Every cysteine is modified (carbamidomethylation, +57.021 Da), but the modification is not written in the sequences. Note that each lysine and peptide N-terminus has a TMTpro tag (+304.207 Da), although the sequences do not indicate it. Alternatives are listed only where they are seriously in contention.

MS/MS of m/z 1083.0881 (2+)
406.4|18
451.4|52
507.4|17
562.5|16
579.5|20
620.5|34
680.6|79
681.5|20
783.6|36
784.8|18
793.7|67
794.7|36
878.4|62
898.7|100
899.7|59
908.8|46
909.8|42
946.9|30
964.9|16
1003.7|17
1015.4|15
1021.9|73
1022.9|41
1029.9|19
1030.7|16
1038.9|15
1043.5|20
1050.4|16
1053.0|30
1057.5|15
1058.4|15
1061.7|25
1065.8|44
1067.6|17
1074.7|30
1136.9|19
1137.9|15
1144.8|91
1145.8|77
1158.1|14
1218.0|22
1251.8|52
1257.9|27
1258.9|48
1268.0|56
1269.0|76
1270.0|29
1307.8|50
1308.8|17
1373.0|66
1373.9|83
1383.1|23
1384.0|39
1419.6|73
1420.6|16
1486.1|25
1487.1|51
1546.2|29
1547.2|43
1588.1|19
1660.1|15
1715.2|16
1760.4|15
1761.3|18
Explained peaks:
b1 406.4
y1 451.4
b2 507.4
y2-NH3 562.5
y2 579.5
b3 620.5
y3 680.6
y3 isotope 681.5
b4 783.6
y4 793.7
y4 isotope 794.7
b5 898.7
b5 isotope 899.7
y5 908.8
y6 1021.9
y6 isotope 1022.9
y7 1136.9
y7 isotope 1137.9
b7 1144.8
b7 isotope 1145.8
b8 1257.9
y8 1268.0
b9 1373.0
y9 1383.1
b10 1486.1
y10 1546.2
b12 1715.2
Peptide call: TTLYDMDIDITQK
Confidence: 99%
Close rivals: none in contention
Modified residues: only the fixed ones
Theoretical neutral mass: 2164.1583 Da
Precursor error: +1.6 ppm
Explained intensity: 50%
Backbone bonds with an ion: 12 of 12
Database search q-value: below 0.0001
Protein: WD repeat-containing protein 62 (WDR62, O43379)
Location: 629-641
Measured neutral mass: 2164.162 Da
Order not shown by the fragments: none

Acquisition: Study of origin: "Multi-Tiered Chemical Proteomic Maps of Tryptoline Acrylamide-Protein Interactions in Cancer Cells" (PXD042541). Organism: Homo sapiens. Digestion of the proteins employed trypsin. The fragmentation method was CID. Fragment tolerance: 0.5 m/z.